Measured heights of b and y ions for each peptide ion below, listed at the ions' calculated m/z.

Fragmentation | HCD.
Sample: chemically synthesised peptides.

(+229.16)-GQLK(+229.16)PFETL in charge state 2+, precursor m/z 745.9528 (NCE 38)
[132.1019, 300] y1
[233.1496, 700] y2
[287.1917, 1600] b1
[362.1922, 100] y3
[415.2502, 3301] b2
[443.2997, 9902] b4^2+
[491.8261, 600] b5^2+
[528.3343, 3301] b3
[565.3604, 3601] b6^2+
[606.3134, 1300] y5
[629.8817, 10000] b7^2+
[680.4055, 3101] b8^2+
[885.5922, 1700] b4
[963.5712, 1300] y6
[1076.6553, 700] y7
[1204.7139, 400] y8
[1258.7560, 100] b7

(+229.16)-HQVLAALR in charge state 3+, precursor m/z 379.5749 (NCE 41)
[175.1190, 4800] y1
[184.1182, 2500] b1^2+
[248.1475, 2200] b2^2+
[288.2030, 600] y2
[297.6817, 100] b3^2+
[359.2401, 1200] y3
[367.2291, 10000] b1
[430.2773, 3501] y4
[495.2877, 3501] b2
[543.3613, 2300] y5
[594.3561, 400] b3
[642.4297, 300] y6

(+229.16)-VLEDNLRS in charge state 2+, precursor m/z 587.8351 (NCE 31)
[106.0499, 300] y1
[262.1510, 500] y2
[329.2386, 4299] b1
[375.2350, 600] y3
[442.3227, 1700] b2
[489.2780, 10000] y4
[535.3138, 6499] b7^2+
[571.3653, 2700] b3
[604.3049, 1899] y5
[686.3922, 8901] b4
[733.3475, 800] y6
[800.4351, 3301] b5
[846.4316, 2800] y7
[913.5192, 1300] b6

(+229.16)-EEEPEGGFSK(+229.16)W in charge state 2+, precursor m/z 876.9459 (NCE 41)
[205.0972, 300] y1
[359.2128, 8198] b1
[488.2554, 10000] b2
[562.3550, 2600] y2
[617.2980, 8398] b3
[649.3871, 2600] y3
[714.3508, 1200] b4
[774.9009, 300] b10^2+
[796.4555, 800] y4
[843.3934, 2100] b5
[853.4769, 1000] y5
[900.4148, 1400] b6
[910.4984, 2400] y6
[957.4363, 2000] b7
[1039.5410, 500] y7
[1104.5046, 700] b8
[1136.5938, 2500] y8
[1191.5367, 600] b9
[1394.6790, 400] y10

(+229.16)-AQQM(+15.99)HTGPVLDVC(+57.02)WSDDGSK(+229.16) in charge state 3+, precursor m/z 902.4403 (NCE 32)
[301.2073, 600] b1
[376.2757, 2200] y1
[421.2130, 1200] b5^2+
[429.2659, 600] b2
[463.3078, 1100] y2
[471.7369, 2100] b6^2+
[500.2476, 2500] b7^2+
[512.2509, 200] y7^2+
[520.3292, 7300] y3
[548.7740, 1300] b8^2+
[557.3245, 1600] b3
[592.2662, 300] y8^2+
[598.3082, 5000] b9^2+
[635.3562, 3999] y4
[654.8502, 2500] b10^2+
[704.3599, 1801] b4
[712.3637, 10000] b11^2+
[750.3831, 3799] y5
[761.8979, 2900] b12^2+
[837.4152, 8999] y6
[841.4188, 2000] b5
[841.9132, 2100] b13^2+
[853.9165, 300] y13^2+
[882.4272, 300] y14^2+
[932.9510, 200] y15^2+
[934.9529, 200] b14^2+
[942.4665, 1300] b6
[978.4689, 200] b15^2+
[999.4879, 900] b7
[1001.4805, 300] y16^2+
[1023.4944, 5400] y7
[1035.9824, 300] b16^2+
[1093.4958, 300] b17^2+
[1165.5226, 600] b19^2+
[1183.5251, 4800] y8
[1195.6091, 300] b9
[1282.5935, 2100] y9
[1308.6931, 200] b10
[1397.6205, 2200] y10
[1423.7201, 300] b11
[1510.7045, 1200] y11
[1522.7886, 200] b12
[1609.7729, 100] y12
[1706.8257, 200] y13
[1763.8472, 300] y14

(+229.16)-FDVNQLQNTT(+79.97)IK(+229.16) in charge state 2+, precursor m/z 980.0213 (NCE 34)
[376.2757, 10000] y1
[377.2386, 2400] b1
[489.3598, 6099] y2
[492.2656, 9702] b2
[591.3340, 2900] b3
[705.3769, 3401] b4
[833.4355, 6401] b5
[946.5195, 3301] b6
[1074.5781, 3101] b7
[1188.6211, 1801] b8
[1289.6687, 800] b9

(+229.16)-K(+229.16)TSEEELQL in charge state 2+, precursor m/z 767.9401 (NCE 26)
[260.1605, 1200] y2
[373.2445, 300] y3
[452.7788, 700] b4^2+
[517.3001, 1400] b5^2+
[581.8214, 7202] b6^2+
[587.4281, 400] b1
[638.3635, 6699] b7^2+
[702.3928, 10000] b8^2+
[904.5504, 300] b4
[1033.5930, 300] b5
[1162.6356, 1100] b6
[1275.7196, 1200] b7

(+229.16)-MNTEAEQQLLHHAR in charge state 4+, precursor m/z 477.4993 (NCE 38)
[175.1190, 3899] y1
[192.1111, 300] y3^2+
[246.1561, 3799] y2
[260.6406, 2200] y4^2+
[317.1826, 700] y5^2+
[361.2107, 7100] b1
[373.7246, 500] y6^2+
[383.2150, 8101] y3
[437.7539, 400] y7^2+
[475.2536, 10000] b2
[501.7832, 400] y8^2+
[520.2739, 9102] y4
[566.3045, 600] y9^2+
[576.3013, 7300] b3
[601.8231, 1600] y10^2+
[633.3580, 6099] y5
[705.3439, 3301] b4
[746.4420, 3799] y6
[776.3810, 900] b5
[874.5006, 2200] y7
[905.4236, 200] b6
[1002.5591, 700] y8

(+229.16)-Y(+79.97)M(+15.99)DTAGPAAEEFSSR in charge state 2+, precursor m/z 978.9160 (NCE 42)
[175.1190, 10000] y1
[262.1510, 2600] y2
[349.1830, 2100] y3
[473.1999, 6602] b1
[496.2514, 6001] y4
[497.2354, 1000] y9^2+
[625.2940, 5200] y5
[735.2622, 1300] b3
[964.3685, 1300] b6
[993.4636, 3501] y9
[1050.4851, 4199] y10
[1121.5222, 5498] y11
[1222.5698, 6201] y12
[1337.5968, 1500] y13

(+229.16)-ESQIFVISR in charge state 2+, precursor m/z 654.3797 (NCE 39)
[175.1190, 8901] y1
[262.1510, 2100] y2
[359.2128, 5000] b1
[375.2350, 1100] y3
[446.2448, 2000] b2
[474.3035, 1100] y4
[574.3034, 8501] b3
[621.3719, 1500] y5
[687.3875, 10000] b4
[734.4559, 1000] y6
[834.4559, 7500] b5
[862.5145, 700] y7
[933.5243, 3899] b6
[949.5466, 3101] y8
[1046.6084, 700] b7